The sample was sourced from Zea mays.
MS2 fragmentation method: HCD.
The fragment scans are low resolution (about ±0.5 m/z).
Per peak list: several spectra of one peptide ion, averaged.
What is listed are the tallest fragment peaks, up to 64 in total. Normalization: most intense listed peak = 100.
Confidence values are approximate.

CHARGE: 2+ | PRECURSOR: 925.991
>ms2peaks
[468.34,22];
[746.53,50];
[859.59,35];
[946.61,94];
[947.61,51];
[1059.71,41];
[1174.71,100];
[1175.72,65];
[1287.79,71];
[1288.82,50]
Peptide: ETLGYIDISLADVISNK (90%)
Modified residues: none | Formula: C82H135N19O29 | Calculated mass: 1849.9673 Da | Share of listed intensity explained: 96% | Bond coverage: 6 of 16 | Order not shown by the fragments: E1-Y5, A11-K17
What each peak is: y7+ at 746.53; y8+ at 859.59; y9+ at 946.61; y9+ iso1 at 947.61; y10+ at 1059.71; y11+ at 1174.71; y11+ iso1 at 1175.72; y12+ at 1287.79; y12+ iso1 at 1288.82